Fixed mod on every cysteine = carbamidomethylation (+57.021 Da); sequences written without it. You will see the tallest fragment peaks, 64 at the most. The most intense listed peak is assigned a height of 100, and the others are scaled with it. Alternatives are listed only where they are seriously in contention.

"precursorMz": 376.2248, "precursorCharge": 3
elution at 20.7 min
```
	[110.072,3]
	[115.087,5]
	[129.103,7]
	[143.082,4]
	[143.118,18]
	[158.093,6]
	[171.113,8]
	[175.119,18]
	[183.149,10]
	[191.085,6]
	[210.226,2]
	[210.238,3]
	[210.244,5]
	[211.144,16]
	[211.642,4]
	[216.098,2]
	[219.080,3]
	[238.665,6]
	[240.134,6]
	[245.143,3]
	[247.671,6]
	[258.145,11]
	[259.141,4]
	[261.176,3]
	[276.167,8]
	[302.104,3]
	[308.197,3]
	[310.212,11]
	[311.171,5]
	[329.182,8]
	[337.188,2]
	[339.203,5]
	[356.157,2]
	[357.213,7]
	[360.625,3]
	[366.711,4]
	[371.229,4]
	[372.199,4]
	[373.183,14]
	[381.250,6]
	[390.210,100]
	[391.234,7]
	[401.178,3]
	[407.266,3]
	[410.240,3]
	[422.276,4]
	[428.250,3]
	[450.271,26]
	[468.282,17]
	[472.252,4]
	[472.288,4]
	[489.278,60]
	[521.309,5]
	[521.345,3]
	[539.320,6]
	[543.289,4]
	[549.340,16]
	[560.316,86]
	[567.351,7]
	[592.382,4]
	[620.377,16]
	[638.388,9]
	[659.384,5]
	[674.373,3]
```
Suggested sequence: EKPLVAVNTR
Confidence: firm
Chemical formula: C49H87N15O15 | Cleavages seen: 7 of 9 | From protein: E3 ubiquitin-protein ligase RNF169 (RNF169, Q8NCN4) | Protein positions: 474-483 | Order not fixed by the main ion series: E1-K2, P3-L4
Peak assignments: y3 at 390.210; y5 at 560.316; y4 at 489.278; b4-H2O at 450.271; VA-CO internal at 143.118; y1 at 175.119; b4 at 468.282; b5-H2O at 549.340; PL internal at 211.144; b6-H2O at 620.377; y3-NH3 at 373.183; b2 at 258.145; PLV internal at 310.212; PL-CO internal at 183.149; b6 at 638.388; y2 at 276.167; VA internal at 171.113; b5 at 567.351; PLVA internal at 381.250; b2-H2O at 240.134; y1-NH3 at 158.093; y6 at 659.384; y5-NH3 at 543.289; y3-H2O at 372.199; y4-NH3 at 472.252; y2-NH3 at 259.141; y4 2+ at 245.143; NT internal at 216.098; b3-H2O at 337.188

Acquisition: Origin (species): Homo sapiens. Sample details: strain: U2OS; material: cells; method: Q Exactive HF; fraction: F3. Cleavage enzyme: trypsin. Which fragmentation method? HCD.